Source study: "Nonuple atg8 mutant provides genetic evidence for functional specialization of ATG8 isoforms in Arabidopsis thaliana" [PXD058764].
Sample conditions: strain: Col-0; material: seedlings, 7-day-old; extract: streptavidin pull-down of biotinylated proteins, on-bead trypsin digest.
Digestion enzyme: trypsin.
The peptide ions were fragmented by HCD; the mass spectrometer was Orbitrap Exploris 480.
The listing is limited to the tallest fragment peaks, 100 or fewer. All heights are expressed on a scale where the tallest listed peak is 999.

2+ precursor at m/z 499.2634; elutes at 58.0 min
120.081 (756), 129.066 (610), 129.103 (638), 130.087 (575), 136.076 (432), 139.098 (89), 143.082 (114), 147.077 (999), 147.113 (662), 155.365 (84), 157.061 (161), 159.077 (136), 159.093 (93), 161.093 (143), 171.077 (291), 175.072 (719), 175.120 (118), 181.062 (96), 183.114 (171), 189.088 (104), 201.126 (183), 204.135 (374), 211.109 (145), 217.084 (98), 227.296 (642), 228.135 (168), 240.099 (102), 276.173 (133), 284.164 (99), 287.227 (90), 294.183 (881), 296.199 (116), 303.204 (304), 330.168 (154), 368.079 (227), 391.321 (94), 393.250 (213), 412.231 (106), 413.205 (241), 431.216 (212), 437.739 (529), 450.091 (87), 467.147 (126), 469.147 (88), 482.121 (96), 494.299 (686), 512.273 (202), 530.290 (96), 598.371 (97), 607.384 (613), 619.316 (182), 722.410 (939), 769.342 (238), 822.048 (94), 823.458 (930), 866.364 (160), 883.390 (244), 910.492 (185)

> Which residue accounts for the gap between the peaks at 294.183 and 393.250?
Observed difference: 99.067. Matching residue: valine (V). Residue mass: 99.068.

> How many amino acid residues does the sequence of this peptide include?
The peptide has 9 residues.

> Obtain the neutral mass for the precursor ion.
996.512 Da, the result of (m/z minus 1.00728) times 2.

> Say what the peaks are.
mz,ion
120.081,imm F
129.103,y1-H2O
130.087,y1-NH3
147.077,a2
147.113,y1
157.061,b2-H2O
161.093,internal-ST-CO
171.077,internal-ST-H2O
175.072,b2
183.114,internal-TV-H2O
189.088,internal-ST
201.126,internal-TV
217.084,internal-TD
276.173,y2-H2O
294.183,y2
330.168,internal-TDI
393.250,y3
412.231,y7^2
431.216,internal-TDIT
494.299,y4
607.384,y5
722.410,y6
823.458,y7
910.492,y8

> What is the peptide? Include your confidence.
SSTDITVFK
Confidence: 0.99

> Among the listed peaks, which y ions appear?
y1, y2, y3, y4, y5, y6, y7 and y8.

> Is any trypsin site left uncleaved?
Missed sites: 0.

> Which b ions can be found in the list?
b2.